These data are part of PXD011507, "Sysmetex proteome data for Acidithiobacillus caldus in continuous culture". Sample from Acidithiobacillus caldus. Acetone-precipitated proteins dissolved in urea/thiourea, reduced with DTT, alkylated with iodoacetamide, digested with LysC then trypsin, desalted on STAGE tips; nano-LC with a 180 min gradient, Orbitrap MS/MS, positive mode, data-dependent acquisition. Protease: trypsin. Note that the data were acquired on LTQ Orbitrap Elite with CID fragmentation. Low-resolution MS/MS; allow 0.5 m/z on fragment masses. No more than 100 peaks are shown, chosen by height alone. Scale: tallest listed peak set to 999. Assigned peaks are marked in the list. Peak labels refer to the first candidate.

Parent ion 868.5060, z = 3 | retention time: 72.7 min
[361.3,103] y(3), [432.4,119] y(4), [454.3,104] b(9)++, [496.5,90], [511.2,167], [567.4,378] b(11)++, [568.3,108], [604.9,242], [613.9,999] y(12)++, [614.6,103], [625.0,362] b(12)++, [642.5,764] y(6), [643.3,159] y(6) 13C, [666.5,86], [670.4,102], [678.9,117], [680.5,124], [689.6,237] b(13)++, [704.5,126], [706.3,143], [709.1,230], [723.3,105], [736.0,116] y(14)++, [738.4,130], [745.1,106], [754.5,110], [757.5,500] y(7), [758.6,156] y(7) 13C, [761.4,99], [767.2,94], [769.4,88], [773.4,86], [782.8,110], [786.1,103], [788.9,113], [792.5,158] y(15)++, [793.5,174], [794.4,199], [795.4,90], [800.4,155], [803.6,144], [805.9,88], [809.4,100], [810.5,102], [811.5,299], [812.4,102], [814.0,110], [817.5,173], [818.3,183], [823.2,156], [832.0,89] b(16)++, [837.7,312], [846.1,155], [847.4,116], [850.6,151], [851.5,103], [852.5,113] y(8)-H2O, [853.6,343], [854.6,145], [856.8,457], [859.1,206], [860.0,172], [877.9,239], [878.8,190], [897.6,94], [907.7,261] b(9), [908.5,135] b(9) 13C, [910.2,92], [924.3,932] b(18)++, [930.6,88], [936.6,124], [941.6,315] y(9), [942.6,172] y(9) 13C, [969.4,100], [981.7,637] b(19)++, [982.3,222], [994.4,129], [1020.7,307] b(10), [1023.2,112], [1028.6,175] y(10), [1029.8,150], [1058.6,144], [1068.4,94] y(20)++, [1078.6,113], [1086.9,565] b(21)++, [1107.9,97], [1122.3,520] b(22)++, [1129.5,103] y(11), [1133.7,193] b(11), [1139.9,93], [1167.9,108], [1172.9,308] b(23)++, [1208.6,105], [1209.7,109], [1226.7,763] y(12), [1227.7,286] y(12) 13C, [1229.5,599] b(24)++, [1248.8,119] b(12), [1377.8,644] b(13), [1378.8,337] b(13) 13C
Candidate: AVAVKPEVILLDEPTSALDPIATLK [99%]
Mods: none; Formula: C119H203N27O37; Calculated monoisotopic mass: 2602.4833 Da; Share of listed intensity explained: 56%; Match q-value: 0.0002; From protein: Phosphate ABC transporter ATP-binding protein (BAE27_13550, A0A1E7Z0M7); Protein positions: 165-189; Measured neutral mass: 2602.496 Da